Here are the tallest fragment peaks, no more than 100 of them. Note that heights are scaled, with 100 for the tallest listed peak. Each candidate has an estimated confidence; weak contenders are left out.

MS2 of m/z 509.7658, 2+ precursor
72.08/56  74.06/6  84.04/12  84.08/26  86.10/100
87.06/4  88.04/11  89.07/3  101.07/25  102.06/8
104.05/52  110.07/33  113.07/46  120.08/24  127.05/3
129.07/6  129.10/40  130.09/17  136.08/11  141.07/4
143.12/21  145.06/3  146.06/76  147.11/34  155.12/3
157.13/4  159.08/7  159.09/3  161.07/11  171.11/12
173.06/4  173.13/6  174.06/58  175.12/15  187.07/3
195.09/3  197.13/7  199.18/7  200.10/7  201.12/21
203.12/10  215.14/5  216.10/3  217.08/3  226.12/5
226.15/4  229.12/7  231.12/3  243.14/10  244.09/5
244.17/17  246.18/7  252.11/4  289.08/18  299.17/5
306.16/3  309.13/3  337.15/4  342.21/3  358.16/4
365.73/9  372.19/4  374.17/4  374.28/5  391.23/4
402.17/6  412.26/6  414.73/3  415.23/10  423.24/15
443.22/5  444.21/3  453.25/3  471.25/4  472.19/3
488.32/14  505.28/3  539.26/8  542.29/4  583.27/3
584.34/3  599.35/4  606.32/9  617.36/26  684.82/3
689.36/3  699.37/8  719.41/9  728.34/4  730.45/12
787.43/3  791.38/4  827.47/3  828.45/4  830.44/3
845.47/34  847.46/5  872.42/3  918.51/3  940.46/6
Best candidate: (ac)-MDLENKVK - high
Mods: acetylation on the N-terminus
Intensity explained: 61%
Bond coverage: 7 of 7
Protein: Testin (TES, Q9UGI8)
Position in protein: 1-8
Identified fragments: immonium V at 72.08; immonium E-18 at 84.04; immonium K-17 at 84.08; immonium L/I at 86.10; immonium N at 87.06; immonium D at 88.04; immonium E at 102.06; immonium M at 104.05; y1-18 at 129.10; y1-17 at 130.09; a1 at 146.06; y1 at 147.11; b1 at 174.06; int. DL-28 at 201.12; int. EN-28 at 216.10; int. DL at 229.12; int. NK at 243.14; int. EN at 244.09; y2 at 246.18; b2 at 289.08; int. NKV at 342.21; int. DLE at 358.16; y6(2+) at 365.73; int. ENK at 372.19; a3 at 374.17; y3 at 374.28; b3 at 402.17; y7-17(2+) at 414.73; y7(2+) at 423.24; y4 at 488.32; y5-18 at 599.35; y5 at 617.36; y6 at 730.45; y7-18 at 827.47; y7-17 at 828.45; y7 at 845.47; b7 at 872.42
Probably mixed in: GMGGHGYGGAGDASSGFHGGHFVHMR [z=5] - y1 at 175.12; y2 at 306.16; y3 at 443.22; y4 at 542.29; y5 at 689.36; y8 at 940.46

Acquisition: Species listed for the study: Homo sapiens and Mus musculus. The proteins underwent trypsin digestion. Source instrument: Q Exactive.